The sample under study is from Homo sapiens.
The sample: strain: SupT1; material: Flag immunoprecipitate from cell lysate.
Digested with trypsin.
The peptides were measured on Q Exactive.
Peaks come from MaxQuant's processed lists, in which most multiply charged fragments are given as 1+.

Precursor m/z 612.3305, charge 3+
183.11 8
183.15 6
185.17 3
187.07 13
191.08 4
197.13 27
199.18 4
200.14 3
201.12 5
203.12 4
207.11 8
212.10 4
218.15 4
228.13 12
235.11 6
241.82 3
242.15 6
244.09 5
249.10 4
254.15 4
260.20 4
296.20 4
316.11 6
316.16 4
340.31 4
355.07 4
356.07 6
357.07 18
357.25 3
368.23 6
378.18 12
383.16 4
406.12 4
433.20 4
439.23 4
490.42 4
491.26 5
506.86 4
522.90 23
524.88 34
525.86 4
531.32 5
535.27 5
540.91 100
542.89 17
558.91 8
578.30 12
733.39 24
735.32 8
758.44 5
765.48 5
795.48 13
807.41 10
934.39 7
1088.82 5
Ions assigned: b2-NH3 = 183.11, b2 = 200.14, y2-NH3 = 201.12, y2 = 218.15, b3-NH3 = 254.15, y3 = 378.18, b5-H2O = 439.23, y4 = 491.26, y5 = 578.30, b7 = 733.39, y8 = 807.41
Top hit: AKADALYPVVSAASIC(cam)AK 90%
Chemical formula: C81H135N21O25S
Calculated mass: 1833.9659 Da
Mass error: +2.1 ppm
Explained intensity: 18%
Backbone bonds with an ion: 7 of 17
Protein: Ribonuclease H2 subunit A (RNASEH2A, O75792)
Organism: Homo sapiens
Order taken from the database: A1-K2, A3-Y7, P8-V10, S11-A13, A17-K18